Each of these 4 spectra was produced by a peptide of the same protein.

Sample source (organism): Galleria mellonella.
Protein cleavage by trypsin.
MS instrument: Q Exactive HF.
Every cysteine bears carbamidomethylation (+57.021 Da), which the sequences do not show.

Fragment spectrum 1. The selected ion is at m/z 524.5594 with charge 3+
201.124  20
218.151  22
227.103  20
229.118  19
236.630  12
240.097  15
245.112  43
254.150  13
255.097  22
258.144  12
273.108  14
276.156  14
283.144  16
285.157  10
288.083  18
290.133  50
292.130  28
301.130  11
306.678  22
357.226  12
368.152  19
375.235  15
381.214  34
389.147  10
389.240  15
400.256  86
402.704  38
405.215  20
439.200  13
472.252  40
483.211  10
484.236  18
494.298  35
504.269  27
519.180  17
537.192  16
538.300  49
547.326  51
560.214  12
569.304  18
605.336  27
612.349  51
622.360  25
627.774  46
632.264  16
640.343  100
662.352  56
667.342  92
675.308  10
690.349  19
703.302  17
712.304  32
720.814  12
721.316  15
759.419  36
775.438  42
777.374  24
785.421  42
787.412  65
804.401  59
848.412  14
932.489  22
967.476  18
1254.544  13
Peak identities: 375.24 y3, 538.30 y4, 667.34 y5, 804.40 y6, 402.70 y6^2, 484.24 y7^2, 1254.54 y10, 627.77 y10^2, 720.81 y11^2, 357.23 y3-H2O, 712.30 y11-NH3^2, 290.13 a2, 288.08 int. GDD, 721.32 y11^2 iso1
Sequence: MWGDDYHEYSLR
Conf.: firm
Alternatives: -

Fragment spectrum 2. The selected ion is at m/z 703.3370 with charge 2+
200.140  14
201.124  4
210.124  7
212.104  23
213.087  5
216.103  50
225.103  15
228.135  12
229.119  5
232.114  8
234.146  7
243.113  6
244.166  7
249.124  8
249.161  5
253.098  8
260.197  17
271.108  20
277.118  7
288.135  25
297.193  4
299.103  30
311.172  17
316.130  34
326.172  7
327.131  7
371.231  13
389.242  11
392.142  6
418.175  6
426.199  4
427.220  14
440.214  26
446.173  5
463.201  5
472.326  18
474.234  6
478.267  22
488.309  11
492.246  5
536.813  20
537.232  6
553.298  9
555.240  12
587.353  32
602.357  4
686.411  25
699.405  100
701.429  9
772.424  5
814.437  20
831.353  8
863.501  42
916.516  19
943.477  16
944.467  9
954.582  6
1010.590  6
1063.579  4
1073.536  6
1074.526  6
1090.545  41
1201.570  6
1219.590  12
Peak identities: 260.20 y2, 389.24 y3, 488.31 y4, 602.36 y5, 699.41 y6, 814.44 y7, 943.48 y8, 1090.55 y9, 1219.59 y10, 316.13 b2, 463.20 b3, 371.23 y3-H2O, 1201.57 y10-H2O, 288.14 a2, 311.17 int. PNV, 327.13 int. DPN, 426.20 int. DPNV, 440.21 int. PNVE, 553.30 int. PNVEL
Sequence: WEFEDPNVELK
Conf.: firm
Alternatives: -

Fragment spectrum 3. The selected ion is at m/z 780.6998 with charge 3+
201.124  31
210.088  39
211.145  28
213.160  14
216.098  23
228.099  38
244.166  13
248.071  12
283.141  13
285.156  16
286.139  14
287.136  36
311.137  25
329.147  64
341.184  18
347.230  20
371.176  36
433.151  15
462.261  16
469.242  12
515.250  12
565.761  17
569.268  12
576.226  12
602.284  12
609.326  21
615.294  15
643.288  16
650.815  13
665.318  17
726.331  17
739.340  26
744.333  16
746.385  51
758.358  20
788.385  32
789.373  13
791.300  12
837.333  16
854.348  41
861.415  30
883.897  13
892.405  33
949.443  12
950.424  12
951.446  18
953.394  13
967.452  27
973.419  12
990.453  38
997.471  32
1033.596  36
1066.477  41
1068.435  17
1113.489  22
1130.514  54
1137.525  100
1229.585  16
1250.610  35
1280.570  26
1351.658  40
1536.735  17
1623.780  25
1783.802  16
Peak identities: 347.23 y3, 462.26 y4, 609.33 y5, 746.39 y6, 861.42 y7, 990.45 y8, 1137.53 y9, 569.27 y9^2, 1250.61 y10, 1351.66 y11, 1536.74 y13, 1623.78 y14, 1783.80 y15, 892.41 y15^2, 997.47 y17^2, 883.90 y15-NH3^2, 228.10 b3-H2O, 329.15 b4-H2O, 287.14 int. GQT, 371.18 int. PIC, 433.15 int. CSGQ, 643.29 int. PICSGQ
Sequence: GSTTPICSGQTIFEDHFDSLK
Conf.: firm
Alternatives: -

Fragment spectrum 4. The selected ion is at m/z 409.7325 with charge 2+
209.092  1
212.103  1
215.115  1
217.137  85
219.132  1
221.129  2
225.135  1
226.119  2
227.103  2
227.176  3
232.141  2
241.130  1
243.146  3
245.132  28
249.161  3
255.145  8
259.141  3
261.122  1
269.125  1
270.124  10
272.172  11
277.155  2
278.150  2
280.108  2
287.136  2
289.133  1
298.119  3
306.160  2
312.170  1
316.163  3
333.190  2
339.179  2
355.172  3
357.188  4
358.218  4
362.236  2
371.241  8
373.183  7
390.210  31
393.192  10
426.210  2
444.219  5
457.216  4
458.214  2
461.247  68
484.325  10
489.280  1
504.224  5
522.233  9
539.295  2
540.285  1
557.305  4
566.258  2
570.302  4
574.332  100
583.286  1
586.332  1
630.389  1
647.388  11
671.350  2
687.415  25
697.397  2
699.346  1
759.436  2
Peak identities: 333.19 y3, 390.21 y4, 461.25 y5, 574.33 y6, 687.42 y7, 245.13 b2, 358.22 b3, 259.14 y2-NH3, 316.16 y3-NH3, 373.18 y4-NH3, 444.22 y5-NH3, 557.31 y6-NH3, 217.14 a2, 227.18 int. LL, 287.14 int. AGGT
Sequence: MLLAGGTR
Conf.: firm
Alternatives: -

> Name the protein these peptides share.
Beta-1,3-glucan-binding protein-like (LOC113520075, A0ABM3N5X0).

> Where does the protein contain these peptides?
WEFEDPNVELK (87-97), GSTTPICSGQTIFEDHFDSLK (147-167), MWGDDYHEYSLR (353-364), MLLAGGTR (403-410).

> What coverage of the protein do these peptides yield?
The peptides cover 52 of the 483 residues, i.e. 11%.